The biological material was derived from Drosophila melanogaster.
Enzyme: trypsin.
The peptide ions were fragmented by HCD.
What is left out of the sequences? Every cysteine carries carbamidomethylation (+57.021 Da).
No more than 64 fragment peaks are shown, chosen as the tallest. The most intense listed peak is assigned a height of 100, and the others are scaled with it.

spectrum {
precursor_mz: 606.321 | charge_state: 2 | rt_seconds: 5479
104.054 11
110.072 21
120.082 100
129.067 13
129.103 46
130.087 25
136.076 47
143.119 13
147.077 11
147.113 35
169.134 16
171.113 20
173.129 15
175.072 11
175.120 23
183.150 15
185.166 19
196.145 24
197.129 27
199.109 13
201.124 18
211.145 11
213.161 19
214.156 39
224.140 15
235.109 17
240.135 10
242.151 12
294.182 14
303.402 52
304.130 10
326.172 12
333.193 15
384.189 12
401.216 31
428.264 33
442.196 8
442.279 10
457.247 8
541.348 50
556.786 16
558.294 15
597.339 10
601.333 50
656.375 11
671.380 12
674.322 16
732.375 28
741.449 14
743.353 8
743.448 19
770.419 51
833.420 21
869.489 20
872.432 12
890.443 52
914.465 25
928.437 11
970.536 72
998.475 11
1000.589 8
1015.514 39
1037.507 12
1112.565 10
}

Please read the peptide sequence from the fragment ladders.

With a charge of 2+, the precursor at m/z 606.321 amounts to 1210.627 Da as a neutral molecule.

In the y series, reading runs from the C-terminus and begins at water plus a proton (19.018):
y1 147.113: +128.095 = K
y2 294.182: +147.069 = F
y3 457.247: +163.065 = Y
y4 558.294: +101.047 = T
y5 671.380: +113.086 = L/I
y7 914.465: +243.085 = possibly D + Q, or E + N, or G + W (order not shown)
y8 1015.514: +101.049 = T
y9 1112.565: +97.051 = P
Taking the last y ion from MH+ leaves 99.07 = V

Sequence with mass gaps: VPT{243.085}LTYFK. Any L could be I.

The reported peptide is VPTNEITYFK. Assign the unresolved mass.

NE accounts for the 243.085 gap (calc. 243.086).
Calculated mass 1210.623 Da; observed 1210.627 Da.

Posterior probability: 0.99
Labelled peaks: Imm-F = 120.082 | Imm-Y = 136.076 | y1-H2O = 129.103 | y8 = 1015.514 | y1 = 147.113 | b2 = 197.129 | y7 = 914.465 | y1-NH3 = 130.087 | a2 = 169.134 | y9^2+ = 556.786 | y4 = 558.294 | y2 = 294.182 | y5 = 671.380 | y9 = 1112.565 | int(PTNE) = 442.196 | y3 = 457.247